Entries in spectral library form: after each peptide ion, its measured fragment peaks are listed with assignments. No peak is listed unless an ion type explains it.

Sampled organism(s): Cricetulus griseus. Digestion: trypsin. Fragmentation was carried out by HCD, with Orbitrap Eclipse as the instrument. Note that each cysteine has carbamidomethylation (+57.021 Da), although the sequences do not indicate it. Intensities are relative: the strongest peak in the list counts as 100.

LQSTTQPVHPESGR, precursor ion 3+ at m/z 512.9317
175.119 72 y1
225.124 10 b2-NH3
242.150 30 b2
341.669 11 y6^2+
439.728 37 y8^2+
495.249 14 y9-NH3^2+
545.268 48 y5
554.282 12 y10^2+
604.804 18 y11^2+
648.322 100 y12^2+
682.324 27 y6
703.839 31 y13-NH3^2+
878.447 84 y8
How sure: 0.99

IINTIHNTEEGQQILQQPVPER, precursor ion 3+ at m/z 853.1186
169.134 3 internal PV-CO
175.119 11 y1
186.088 6 internal GQ
187.144 16 internal TI-CO
197.129 4 internal PV
199.181 19 a2
214.155 7 internal QI-CO
215.139 7 internal TI
227.176 12 b2
242.150 15 internal QI
257.125 8 internal QQ
314.147 6 internal GQQ
325.188 5 internal QPV
341.219 3 b3
354.196 5 y6-H2O^2+
355.235 4 internal QIL
370.209 6 internal QQI
384.189 7 y3-NH3
401.215 72 y3
418.226 4 y7-H2O^2+
424.257 4 b4-H2O
427.231 3 y7^2+
442.267 5 b4
443.190 3 internal EGQQ
500.283 4 y4
583.297 4 b10^2+
595.339 3 y10-H2O^2+
597.337 100 y5
611.809 4 b11^2+
666.832 4 b12-H2O^2+
675.838 17 b12^2+
692.410 6 b6
707.385 5 y6-H2O
708.369 11 y6-NH3
725.396 35 y6
730.862 7 b13-H2O^2+
731.356 13 b13-NH3^2+
739.867 43 b13^2+
787.404 3 b14-H2O^2+
787.898 6 b14-NH3^2+
796.410 13 b14^2+
806.453 5 b7
835.440 3 y7-H2O
836.428 12 y7-NH3
907.501 7 b8
949.511 5 y8-NH3
966.538 72 y8
981.009 7 b17^2+
1018.533 3 b9-H2O
1036.545 18 b9
1062.594 3 y9-NH3
1079.622 28 y9
1165.586 22 b10
1190.657 4 y10-NH3
1207.681 14 y10
1222.608 13 b11
1350.665 25 b12
1478.724 20 b13
1591.807 14 b14
1704.891 8 b15
1832.947 4 b16
How sure: 0.99